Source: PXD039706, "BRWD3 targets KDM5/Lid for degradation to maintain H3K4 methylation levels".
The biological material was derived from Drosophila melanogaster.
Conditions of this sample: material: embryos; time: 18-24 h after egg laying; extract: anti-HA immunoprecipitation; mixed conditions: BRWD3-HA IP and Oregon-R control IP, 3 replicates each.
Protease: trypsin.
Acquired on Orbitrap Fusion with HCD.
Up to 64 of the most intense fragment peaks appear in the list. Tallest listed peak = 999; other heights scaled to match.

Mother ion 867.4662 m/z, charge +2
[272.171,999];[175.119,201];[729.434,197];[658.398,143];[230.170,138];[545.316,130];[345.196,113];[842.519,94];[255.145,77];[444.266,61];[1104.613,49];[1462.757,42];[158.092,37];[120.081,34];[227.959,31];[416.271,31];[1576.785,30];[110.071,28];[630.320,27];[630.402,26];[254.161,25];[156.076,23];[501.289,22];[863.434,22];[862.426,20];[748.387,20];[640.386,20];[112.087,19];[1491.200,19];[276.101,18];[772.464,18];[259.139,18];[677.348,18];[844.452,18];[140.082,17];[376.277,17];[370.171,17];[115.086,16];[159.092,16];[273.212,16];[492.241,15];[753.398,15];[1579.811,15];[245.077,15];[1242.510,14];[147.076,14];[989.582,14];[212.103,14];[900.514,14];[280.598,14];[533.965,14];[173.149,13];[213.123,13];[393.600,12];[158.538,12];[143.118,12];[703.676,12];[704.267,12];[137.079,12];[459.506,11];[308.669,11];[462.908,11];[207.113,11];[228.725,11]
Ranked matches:
- (tmt)-DVTIAIFDSGVDPR (99%)
Chemical formula: C74[13C]4H125N18[15N]O25
Calculated mass: 1732.9199 Da
Intensity explained: 79%
Cleavages seen: 10 of 13
Protein match: Tripeptidyl-peptidase 2 (TppII, Q9V6K1)
Residues: 124-137
Precursor neutral mass: 1732.918 Da
Marked peaks: y1+ 175.12 | y2+ 272.17 | y6+ 630.32 | b1+ 345.20 | b2+ 444.27 | b3+ 545.32 | b4+ 658.40 | b5+ 729.43 | b6+ 842.52 | b7+ 989.58 | b8+ 1104.61 | b12+ 1462.76 | y1-NH3+ 158.09 | y2-H2O+ 254.16 | y2-NH3+ 255.15 | y3-NH3+ 370.17 | b4-H2O+ 640.39 | a2+ 416.27 | a4+ 630.40 | R-NH3 immonium 112.09 | F immonium 120.08 | intact tag 230.17